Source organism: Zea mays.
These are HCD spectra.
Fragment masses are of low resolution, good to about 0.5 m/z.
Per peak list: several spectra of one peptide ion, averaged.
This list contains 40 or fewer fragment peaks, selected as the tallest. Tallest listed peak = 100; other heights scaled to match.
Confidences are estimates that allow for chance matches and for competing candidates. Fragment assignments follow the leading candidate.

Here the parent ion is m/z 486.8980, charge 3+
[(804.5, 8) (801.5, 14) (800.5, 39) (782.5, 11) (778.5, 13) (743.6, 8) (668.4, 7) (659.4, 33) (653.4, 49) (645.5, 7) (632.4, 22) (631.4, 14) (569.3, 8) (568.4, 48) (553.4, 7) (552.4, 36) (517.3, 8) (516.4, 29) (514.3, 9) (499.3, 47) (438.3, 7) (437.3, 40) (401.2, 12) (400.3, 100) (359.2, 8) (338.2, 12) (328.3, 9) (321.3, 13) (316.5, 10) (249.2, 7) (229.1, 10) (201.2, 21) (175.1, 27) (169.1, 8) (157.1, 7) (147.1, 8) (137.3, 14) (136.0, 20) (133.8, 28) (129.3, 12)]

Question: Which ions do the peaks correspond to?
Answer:
175.1: y1
338.2: y2
437.3: y3
552.4: y4
653.4: y5
800.5: y6
400.3: b4
499.3: b5
659.4: b6
157.1: y1-H2O
782.5: y6-H2O
321.3: y2-NH3 or b6-H2O++
136.0: imm Y
401.2: b4 isotope
438.3: y3 isotope
553.4: y4 isotope
801.5: y6 isotope

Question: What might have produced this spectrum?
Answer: RAGDVC[Carbamidomethyl]FTDVYR - very high, 99%

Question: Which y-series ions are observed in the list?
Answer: y1, y2, y3, y4, y5 and y6.

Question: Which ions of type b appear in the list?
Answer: b4, b5 and b6.

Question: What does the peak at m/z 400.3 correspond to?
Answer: The signal at m/z 400.3 corresponds to b4, namely the first 4 residues (RAGD), charge 1+.

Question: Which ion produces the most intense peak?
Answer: Peak m/z 400.3 -> b4: the first 4 residues (RAGD), charge 1+.